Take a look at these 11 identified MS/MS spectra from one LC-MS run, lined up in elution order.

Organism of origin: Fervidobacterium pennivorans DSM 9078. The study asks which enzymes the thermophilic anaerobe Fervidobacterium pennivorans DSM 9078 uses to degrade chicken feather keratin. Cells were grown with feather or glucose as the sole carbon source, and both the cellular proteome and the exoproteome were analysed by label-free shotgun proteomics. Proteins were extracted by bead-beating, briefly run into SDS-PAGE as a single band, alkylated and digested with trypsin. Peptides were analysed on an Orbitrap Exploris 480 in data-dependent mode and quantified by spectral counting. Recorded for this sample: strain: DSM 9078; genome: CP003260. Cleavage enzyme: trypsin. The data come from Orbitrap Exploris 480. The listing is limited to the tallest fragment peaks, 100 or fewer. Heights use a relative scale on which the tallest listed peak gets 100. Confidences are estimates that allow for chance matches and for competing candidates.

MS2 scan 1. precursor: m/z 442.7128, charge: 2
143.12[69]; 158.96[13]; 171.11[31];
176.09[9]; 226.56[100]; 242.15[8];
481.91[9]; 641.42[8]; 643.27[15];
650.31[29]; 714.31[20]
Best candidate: AVAYAM(ox)DK - probable, 90%
Calculated mass: 883.4110 Da; Share of listed intensity explained: 55%; Bond coverage: 2 of 7; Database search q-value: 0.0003; Protein match: ABC-type dipeptide transport system, periplasmic component (Ferpe_1837, H9UEE5); Organism: Fervidobacterium pennivorans; Measured neutral mass: 883.411 Da
Fragment ions: a2 = 143.12, b2 = 171.11, b3 = 242.15, y5 = 643.27, y6-CH4SO = 650.31, y6 = 714.31

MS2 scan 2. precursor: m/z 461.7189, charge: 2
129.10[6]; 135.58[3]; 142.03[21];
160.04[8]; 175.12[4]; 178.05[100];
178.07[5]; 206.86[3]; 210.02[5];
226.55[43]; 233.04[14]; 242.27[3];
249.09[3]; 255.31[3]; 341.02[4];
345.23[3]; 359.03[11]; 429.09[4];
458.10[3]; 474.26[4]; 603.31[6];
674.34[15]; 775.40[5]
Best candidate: M(ox)TAEEAVR - probable, 90%
Calculated mass: 921.4226 Da; Share of listed intensity explained: 15%; Bond coverage: 6 of 7; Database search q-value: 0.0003; Protein match: Carbohydrate ABC transporter substrate-binding protein, CUT1 family (Ferpe_1239, H9UCT4); Organism: Fervidobacterium pennivorans; Measured neutral mass: 921.423 Da
Fragment ions: y1 = 175.12, b2 = 249.09, y3 = 345.23, y4 = 474.26, y5 = 603.31, y6 = 674.34, y7 = 775.40

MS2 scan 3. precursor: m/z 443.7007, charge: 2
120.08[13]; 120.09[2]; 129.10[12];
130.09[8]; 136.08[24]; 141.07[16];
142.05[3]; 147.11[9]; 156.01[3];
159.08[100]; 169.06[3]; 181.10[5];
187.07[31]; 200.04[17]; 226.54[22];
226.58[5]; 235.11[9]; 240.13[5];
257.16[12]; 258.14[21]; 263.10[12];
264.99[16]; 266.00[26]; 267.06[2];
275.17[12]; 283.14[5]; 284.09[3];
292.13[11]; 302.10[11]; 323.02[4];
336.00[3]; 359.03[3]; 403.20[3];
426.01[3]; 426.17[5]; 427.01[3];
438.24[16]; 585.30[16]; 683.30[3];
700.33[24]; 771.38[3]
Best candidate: DADFYQK - secure, 99%
Calculated mass: 885.3868 Da; Share of listed intensity explained: 70%; Bond coverage: 5 of 6; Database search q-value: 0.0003; Protein match: ABC-type sugar transport system, periplasmic component (Ferpe_1216, H9UCR1); Organism: Fervidobacterium pennivorans; Measured neutral mass: 885.387 Da
Fragment ions: imm. F = 120.08, y1-H2O = 129.10, y1-NH3 = 130.09, imm. Y = 136.08, y1 = 147.11, a2 = 159.08, b2-H2O = 169.06, b2 = 187.07, DF-CO internal = 235.11, y2-H2O = 257.16, y2-NH3 = 258.14, DF internal = 263.10, y2 = 275.17, b3-H2O = 284.09, YQ internal = 292.13, b3 = 302.10, DFY internal = 426.17, y3 = 438.24, y4 = 585.30, y5-NH3 = 683.30, y5 = 700.33

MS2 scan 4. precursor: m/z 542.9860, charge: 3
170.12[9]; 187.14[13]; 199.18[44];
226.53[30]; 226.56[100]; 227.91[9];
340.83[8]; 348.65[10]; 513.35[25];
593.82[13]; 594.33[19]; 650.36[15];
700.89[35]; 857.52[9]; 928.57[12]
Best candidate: LLTLEEATKDKPIR - probable, 90%
Calculated mass: 1625.9352 Da; Share of listed intensity explained: 49%; Bond coverage: 6 of 13; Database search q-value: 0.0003; Protein match: 2-oxoacid:ferredoxin oxidoreductase, beta subunit (Ferpe_1200, H9UCP5); Organism: Fervidobacterium pennivorans; Measured neutral mass: 1625.936 Da
Fragment ions: a2 = 199.18, y4 = 513.35, y10^2 = 593.82, y10^2 isotope = 594.33, y11^2 = 650.36, y12^2 = 700.89, y7 = 857.52, y8 = 928.57

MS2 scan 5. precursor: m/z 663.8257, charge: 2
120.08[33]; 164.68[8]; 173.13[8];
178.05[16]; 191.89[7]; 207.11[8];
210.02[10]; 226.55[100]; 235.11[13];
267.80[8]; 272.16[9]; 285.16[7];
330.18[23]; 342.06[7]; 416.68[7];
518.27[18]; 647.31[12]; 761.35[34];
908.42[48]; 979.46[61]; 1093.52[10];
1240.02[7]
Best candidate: FSIAFNEGNTAR - secure, 99%
Calculated mass: 1325.6364 Da; Share of listed intensity explained: 57%; Bond coverage: 6 of 11; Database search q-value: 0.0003; Protein match: ABC-type dipeptide transport system, periplasmic component (Ferpe_0304, H9UAA2); Organism: Fervidobacterium pennivorans; Measured neutral mass: 1325.637 Da
Fragment ions: imm. F = 120.08, a2 = 207.11, b2 = 235.11, SIA internal = 272.16, b3-H2O = 330.18, y5 = 518.27, y6 = 647.31, y7 = 761.35, y8 = 908.42, y9 = 979.46

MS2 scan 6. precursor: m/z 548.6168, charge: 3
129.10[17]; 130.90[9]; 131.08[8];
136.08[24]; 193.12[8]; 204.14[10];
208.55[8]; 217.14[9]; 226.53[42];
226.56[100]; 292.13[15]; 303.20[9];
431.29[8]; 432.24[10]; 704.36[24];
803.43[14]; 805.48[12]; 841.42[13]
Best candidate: KLEFDAVM(ox)VYEVGK - probable, 90%
Calculated mass: 1642.8276 Da; Share of listed intensity explained: 36%; Bond coverage: 5 of 13; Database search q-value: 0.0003; Protein match: L-glutamate gamma-semialdehyde dehydrogenase (Ferpe_1995, H9UEV0); Organism: Fervidobacterium pennivorans; Measured neutral mass: 1642.829 Da
Fragment ions: y1-H2O = 129.10, imm. Y = 136.08, y2 = 204.14, y3 = 303.20, y4 = 432.24, b6 = 704.36, b7 = 803.43, y7 = 841.42

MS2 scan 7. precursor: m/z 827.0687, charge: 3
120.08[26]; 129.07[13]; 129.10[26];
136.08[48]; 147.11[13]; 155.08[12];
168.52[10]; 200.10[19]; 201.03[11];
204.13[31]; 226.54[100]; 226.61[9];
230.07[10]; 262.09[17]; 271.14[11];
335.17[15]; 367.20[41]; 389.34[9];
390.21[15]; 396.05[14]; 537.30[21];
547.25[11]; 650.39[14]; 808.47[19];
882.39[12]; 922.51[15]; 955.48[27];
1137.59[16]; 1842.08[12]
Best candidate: GAAYTTVGNVM(ox)NFSQNGTLGIYGK - probable, 90%
Calculated mass: 2478.1849 Da; Share of listed intensity explained: 57%; Bond coverage: 10 of 23; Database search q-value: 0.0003; Protein match: Outer membrane protein beta-barrel domain-containing protein (Ferpe_0628, H9UB64); Organism: Fervidobacterium pennivorans; Measured neutral mass: 2478.184 Da
Fragment ions: imm. F = 120.08, b2 = 129.07, y1-H2O = 129.10, imm. Y = 136.08, y1 = 147.11, b3 = 200.10, y2 = 204.13, M(ox)N internal = 262.09, VGN internal = 271.14, y3 = 367.20, y5 = 537.30, b6-H2O = 547.25, y6 = 650.39, y8 = 808.47, y9 = 922.51, y11 = 1137.59

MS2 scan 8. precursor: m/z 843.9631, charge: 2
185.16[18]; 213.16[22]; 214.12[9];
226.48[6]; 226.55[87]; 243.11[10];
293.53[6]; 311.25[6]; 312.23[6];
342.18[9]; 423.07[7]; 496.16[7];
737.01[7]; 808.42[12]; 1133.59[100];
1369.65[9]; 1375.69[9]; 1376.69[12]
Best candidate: LVVNQPEVNSFLTAR - probable, 90%
Calculated mass: 1685.9101 Da; Share of listed intensity explained: 61%; Bond coverage: 4 of 14; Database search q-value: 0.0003; Protein match: ABC-type sugar transport system, periplasmic component (Ferpe_0448, H9UAP5); Organism: Fervidobacterium pennivorans; Measured neutral mass: 1685.912 Da
Fragment ions: a2 = 185.16, b2 = 213.16, VN internal = 214.12, NQ internal = 243.11, b3 = 312.23, VNQ internal = 342.18, y7 = 808.42, y10 = 1133.59, y12 = 1375.69, y12 isotope = 1376.69

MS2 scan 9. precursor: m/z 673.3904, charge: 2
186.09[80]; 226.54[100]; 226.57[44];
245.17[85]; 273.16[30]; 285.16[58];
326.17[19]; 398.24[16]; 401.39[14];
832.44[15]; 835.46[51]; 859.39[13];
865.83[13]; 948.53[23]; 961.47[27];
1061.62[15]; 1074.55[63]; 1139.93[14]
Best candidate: ANVLLPLDTYVK - probable, 90%
Calculated mass: 1344.7653 Da; Share of listed intensity explained: 39%; Bond coverage: 4 of 11; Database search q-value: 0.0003; Protein match: Carbohydrate ABC transporter substrate-binding protein, CUT1 family (Ferpe_1601, H9UDR7); Organism: Fervidobacterium pennivorans; Measured neutral mass: 1344.766 Da
Fragment ions: b2 = 186.09, b3 = 285.16, PLD internal = 326.17, b4 = 398.24, y7 = 835.46, y8 = 948.53, y9 = 1061.62

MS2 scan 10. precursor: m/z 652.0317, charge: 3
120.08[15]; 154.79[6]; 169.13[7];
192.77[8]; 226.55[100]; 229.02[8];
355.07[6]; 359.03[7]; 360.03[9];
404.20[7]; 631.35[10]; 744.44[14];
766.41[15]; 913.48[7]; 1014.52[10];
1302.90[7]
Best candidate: KVNFAALPVTFGANLYTK - probable, 90%
Calculated mass: 1953.0724 Da; Share of listed intensity explained: 30%; Bond coverage: 5 of 17; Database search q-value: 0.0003; Protein match: ABC-type nitrate/sulfonate/bicarbonate transport system, periplasmic component (Ferpe_0283, H9UA81); Organism: Fervidobacterium pennivorans; Measured neutral mass: 1953.073 Da
Fragment ions: imm. F = 120.08, b6 = 631.35, b7 = 744.44, y7 = 766.41, y8 = 913.48, y9 = 1014.52

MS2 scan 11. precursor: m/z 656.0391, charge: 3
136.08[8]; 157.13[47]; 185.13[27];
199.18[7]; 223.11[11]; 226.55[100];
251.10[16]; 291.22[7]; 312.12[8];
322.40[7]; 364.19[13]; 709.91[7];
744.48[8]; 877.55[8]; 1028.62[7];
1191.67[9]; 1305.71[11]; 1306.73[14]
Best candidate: AISYIINYDAVIRDVLK - probable, 90%
Calculated mass: 1965.0935 Da; Share of listed intensity explained: 41%; Bond coverage: 5 of 16; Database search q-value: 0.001; Protein match: ABC-type dipeptide transport system, periplasmic component (Ferpe_2007, H9UEW1); Organism: Fervidobacterium pennivorans; Measured neutral mass: 1965.095 Da
Fragment ions: imm. Y = 136.08, a2 = 157.13, b2 = 185.13, ISY internal = 364.19, y12^2 = 709.91, y9 = 1028.62, y10 = 1191.67, y11 = 1305.71